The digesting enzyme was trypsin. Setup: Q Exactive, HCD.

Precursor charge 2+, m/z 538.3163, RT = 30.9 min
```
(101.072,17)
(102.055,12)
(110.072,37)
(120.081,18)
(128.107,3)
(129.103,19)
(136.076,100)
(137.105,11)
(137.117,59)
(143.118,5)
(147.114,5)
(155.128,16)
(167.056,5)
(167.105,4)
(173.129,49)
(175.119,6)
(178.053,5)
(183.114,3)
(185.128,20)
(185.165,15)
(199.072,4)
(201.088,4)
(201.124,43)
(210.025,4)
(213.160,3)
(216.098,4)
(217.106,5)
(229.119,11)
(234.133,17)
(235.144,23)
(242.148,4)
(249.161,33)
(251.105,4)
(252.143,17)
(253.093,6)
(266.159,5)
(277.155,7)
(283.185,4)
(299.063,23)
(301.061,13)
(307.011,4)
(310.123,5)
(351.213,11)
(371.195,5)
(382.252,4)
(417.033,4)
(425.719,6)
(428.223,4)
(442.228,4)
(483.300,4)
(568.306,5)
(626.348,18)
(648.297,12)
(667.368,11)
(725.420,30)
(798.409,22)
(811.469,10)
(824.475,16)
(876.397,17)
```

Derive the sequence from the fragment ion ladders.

Neutral mass 1074.618 Da (precursor m/z 538.3163, 2+).

y series | from C-terminus | start H2O + H+ (19.018):
y1 185.128: +166.110 = R(+10.01)
y2 242.148: +57.020 = G
y3 371.195: +129.047 = E
y4 442.228: +71.033 = A
y6 626.348: +184.120 = possibly A + L/I (order not shown)
y7 725.420: +99.072 = V
y8 824.475: +99.055 = V
Between the last y ion and the whole peptide (MH+): 251.15 = a gap, not read here

The b-ion series, read from the N-terminus, with a start of 1.007 (one proton):
b ion 252.143: +251.136 = a gap, not read here
b ion 351.213: +99.070 = V

What the steps support is <251.136>VV<184.120>AEGR(+10); they leave the rest open.

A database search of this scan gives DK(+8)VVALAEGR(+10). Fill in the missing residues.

- DK(+8): calculated 251.136, observed 251.136
- AL: calculated 184.121, observed 184.120
Total: 1074.615 Da calculated, 1074.618 Da from the precursor.

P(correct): 98%
Explained peaks: 185.128 is y1; 242.148 is y2; 371.195 is y3; 442.228 is y4; 626.348 is y6; 725.420 is y7; 824.475 is y8; 252.143 is b2; 351.213 is b3; 234.133 is b2-H2O; 102.055 is imm(E)